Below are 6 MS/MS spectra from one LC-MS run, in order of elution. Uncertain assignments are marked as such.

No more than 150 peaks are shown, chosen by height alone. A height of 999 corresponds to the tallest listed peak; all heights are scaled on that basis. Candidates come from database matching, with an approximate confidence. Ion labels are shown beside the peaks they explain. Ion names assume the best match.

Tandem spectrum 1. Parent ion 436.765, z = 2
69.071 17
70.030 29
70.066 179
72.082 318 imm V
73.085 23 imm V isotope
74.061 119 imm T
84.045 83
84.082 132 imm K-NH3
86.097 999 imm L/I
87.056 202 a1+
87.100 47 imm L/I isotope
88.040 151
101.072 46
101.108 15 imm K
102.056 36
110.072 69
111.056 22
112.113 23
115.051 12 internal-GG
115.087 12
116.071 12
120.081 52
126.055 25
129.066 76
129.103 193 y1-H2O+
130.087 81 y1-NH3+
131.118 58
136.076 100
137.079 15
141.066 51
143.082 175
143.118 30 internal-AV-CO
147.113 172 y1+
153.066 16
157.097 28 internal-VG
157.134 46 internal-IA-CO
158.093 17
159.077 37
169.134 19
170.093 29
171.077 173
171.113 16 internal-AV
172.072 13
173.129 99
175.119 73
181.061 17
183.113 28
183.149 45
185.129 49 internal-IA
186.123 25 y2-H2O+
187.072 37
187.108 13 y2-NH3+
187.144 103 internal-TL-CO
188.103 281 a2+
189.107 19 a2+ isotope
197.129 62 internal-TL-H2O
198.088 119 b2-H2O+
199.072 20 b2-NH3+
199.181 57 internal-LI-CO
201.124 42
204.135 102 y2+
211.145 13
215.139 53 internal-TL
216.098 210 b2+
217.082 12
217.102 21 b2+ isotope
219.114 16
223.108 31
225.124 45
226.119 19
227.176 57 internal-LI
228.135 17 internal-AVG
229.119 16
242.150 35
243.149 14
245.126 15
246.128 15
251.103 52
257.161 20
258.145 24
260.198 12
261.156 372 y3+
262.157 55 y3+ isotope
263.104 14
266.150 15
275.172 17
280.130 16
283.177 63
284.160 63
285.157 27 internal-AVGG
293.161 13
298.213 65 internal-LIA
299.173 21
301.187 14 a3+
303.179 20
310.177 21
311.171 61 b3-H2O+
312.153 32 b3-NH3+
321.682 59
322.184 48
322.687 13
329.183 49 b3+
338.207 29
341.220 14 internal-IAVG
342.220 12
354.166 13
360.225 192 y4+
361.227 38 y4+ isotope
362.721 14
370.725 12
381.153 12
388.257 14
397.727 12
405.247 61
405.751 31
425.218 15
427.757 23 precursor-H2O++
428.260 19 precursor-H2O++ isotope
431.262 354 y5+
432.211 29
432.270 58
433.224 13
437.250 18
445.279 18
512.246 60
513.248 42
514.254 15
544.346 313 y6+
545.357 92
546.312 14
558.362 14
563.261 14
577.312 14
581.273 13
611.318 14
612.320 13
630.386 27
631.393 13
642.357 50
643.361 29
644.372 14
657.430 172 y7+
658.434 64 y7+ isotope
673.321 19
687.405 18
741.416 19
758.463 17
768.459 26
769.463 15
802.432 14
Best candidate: NTLIAVGGK, probability 0.99
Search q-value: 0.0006 | Observed mass: 871.515 Da

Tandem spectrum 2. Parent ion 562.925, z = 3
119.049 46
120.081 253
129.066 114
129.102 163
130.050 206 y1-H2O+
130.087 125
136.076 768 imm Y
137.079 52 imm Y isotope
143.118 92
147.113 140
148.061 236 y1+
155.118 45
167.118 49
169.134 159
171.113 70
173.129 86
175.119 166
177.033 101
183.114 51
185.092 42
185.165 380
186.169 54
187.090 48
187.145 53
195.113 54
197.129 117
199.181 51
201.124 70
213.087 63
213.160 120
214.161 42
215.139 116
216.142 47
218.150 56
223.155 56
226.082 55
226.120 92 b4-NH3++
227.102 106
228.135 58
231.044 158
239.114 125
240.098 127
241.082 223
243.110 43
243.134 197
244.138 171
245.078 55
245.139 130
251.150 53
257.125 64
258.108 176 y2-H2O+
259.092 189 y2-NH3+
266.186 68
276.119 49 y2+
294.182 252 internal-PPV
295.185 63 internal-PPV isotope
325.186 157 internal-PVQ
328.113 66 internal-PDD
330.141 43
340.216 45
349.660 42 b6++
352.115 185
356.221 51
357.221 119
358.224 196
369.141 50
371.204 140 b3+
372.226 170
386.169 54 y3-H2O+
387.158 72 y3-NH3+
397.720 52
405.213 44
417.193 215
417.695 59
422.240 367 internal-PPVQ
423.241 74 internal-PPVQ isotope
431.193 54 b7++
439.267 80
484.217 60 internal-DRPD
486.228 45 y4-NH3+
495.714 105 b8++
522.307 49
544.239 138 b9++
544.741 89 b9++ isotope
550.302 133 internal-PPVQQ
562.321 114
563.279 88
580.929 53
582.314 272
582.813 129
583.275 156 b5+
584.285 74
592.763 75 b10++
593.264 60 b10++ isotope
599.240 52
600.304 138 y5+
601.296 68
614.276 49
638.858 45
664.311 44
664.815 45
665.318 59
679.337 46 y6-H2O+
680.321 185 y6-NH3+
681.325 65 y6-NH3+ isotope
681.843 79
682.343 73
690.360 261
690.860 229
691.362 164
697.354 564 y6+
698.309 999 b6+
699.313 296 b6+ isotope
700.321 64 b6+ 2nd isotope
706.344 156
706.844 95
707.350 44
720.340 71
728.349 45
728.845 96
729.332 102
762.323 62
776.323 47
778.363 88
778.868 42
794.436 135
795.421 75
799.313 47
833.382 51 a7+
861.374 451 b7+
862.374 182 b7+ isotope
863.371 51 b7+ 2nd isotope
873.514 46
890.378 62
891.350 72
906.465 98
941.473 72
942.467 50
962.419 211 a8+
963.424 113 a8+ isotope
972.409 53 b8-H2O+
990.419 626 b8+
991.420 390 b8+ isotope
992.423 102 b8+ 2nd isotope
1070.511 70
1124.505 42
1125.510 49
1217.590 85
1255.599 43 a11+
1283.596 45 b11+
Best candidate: VDRPDDYEPPVQQE, probability 0.99
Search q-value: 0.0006 | Observed mass: 1685.753 Da

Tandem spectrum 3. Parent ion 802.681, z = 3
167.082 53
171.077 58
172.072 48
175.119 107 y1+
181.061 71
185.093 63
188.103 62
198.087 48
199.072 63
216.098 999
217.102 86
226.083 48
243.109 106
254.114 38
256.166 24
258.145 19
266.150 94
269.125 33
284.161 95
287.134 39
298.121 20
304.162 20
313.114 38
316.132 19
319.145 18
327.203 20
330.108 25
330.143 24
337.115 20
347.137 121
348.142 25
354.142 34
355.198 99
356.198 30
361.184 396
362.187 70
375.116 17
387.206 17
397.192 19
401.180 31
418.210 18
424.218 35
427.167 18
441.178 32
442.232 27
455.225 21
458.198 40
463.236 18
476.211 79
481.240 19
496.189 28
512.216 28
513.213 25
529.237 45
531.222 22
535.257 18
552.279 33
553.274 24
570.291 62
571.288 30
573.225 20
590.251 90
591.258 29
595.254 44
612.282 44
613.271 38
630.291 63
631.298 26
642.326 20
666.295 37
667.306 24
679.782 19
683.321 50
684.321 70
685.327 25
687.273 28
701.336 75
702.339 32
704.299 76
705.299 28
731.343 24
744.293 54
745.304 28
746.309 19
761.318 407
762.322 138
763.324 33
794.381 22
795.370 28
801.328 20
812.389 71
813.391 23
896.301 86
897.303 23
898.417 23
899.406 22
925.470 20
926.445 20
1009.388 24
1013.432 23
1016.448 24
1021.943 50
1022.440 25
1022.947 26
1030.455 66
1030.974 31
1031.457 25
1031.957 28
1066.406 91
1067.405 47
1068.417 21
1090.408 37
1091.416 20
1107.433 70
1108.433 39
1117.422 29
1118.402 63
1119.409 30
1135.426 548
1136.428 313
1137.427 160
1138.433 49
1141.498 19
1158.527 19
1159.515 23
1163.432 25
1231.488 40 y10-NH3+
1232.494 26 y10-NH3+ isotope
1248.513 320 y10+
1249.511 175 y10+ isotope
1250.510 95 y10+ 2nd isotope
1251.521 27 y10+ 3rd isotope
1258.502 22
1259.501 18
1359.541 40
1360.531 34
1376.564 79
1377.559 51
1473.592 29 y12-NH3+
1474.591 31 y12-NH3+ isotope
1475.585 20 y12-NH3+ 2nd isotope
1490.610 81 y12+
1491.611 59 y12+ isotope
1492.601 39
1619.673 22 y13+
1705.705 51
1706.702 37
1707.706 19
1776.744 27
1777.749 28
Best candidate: EEEIGDLEELMSYGC(cam)MMNVR with an M+1 precursor, probability 0.20; AAEEQGDDQDSEKSKPAGSDGER, probability 0.15; another sequence or form, probability 0.65
Observed mass: 2405.021 Da (M+1 peak)

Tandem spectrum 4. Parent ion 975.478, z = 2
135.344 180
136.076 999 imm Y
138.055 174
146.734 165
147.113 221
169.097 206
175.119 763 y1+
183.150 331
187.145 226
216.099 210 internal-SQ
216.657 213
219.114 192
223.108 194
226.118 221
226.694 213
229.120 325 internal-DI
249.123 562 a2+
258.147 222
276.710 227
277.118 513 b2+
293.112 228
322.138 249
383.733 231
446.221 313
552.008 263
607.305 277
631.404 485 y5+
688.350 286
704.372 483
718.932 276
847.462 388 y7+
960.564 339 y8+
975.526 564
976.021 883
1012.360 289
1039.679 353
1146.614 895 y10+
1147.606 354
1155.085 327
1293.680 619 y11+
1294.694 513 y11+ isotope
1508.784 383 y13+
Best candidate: EFYSQFGEITDIIVMR with an M+2 precursor, probability 0.85; another sequence or form, probability 0.15
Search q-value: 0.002 | Observed mass: 1948.941 Da (M+2 peak)

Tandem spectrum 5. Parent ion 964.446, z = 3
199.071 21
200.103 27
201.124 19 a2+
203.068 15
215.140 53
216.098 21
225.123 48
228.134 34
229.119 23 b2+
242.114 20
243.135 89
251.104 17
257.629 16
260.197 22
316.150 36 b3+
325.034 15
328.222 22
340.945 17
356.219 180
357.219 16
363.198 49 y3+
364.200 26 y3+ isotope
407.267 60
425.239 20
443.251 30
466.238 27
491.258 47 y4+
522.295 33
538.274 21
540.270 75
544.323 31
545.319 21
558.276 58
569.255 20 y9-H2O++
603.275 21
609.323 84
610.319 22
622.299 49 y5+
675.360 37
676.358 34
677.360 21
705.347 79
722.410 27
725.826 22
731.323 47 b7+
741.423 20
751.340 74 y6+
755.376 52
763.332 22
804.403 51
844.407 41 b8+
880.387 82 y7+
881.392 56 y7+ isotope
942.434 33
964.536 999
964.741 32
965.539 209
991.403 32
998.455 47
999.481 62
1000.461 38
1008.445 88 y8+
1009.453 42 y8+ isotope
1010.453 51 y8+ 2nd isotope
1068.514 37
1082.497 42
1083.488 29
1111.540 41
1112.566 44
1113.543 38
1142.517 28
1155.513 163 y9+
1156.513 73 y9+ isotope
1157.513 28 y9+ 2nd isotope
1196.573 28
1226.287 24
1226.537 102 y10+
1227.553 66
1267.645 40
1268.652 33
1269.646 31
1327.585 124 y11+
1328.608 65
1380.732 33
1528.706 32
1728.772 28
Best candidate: LDSSEAQISEMTASLTAFQEEMQSTR with an M+1 precursor, probability 0.99
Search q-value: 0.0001 | Observed mass: 2890.316 Da (M+1 peak)

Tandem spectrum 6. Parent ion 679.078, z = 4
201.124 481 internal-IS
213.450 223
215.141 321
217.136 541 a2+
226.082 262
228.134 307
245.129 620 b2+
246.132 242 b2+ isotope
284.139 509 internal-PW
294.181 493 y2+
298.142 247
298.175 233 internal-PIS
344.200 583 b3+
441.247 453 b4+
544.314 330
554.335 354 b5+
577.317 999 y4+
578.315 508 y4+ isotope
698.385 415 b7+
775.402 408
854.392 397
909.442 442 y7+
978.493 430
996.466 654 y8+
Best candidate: PFVPISGFNGDNMLEVSSNMPWFK, probability 0.90
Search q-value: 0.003 | Observed mass: 2712.283 Da

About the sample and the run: Proteins were subjected to digestion with trypsin. Which fragmentation method? HCD.